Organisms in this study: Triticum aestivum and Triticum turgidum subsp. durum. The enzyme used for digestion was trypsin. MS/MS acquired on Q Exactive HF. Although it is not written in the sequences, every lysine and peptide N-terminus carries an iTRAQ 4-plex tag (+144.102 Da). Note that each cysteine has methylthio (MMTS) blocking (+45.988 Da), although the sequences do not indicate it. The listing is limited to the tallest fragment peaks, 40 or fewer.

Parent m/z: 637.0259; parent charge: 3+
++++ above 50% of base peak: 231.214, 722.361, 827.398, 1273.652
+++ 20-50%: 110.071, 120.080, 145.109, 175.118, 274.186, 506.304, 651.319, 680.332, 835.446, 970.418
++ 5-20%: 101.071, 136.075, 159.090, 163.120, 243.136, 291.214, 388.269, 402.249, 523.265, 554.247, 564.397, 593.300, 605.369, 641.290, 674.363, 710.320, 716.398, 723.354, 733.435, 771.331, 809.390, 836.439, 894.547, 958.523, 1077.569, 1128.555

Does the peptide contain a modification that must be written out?
Nope.

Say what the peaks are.
291.21  y1
506.30  y3
605.37  y4
733.44  y5
523.27  b3
651.32  b4
722.36  b5
835.45  b6
1077.57  b8
274.19  y1-NH3
402.25  y2-NH3
716.40  y5-NH3
101.07  imm. Q
136.08  imm. Y
145.11  tag ion

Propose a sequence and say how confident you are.
SYQQALLEVQVSQK [high]

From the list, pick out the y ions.
y1, y3, y4 and y5.

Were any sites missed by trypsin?
It has none.

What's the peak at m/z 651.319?
m/z 651.319: b4, the first 4 residues (SYQQ), charge 1+.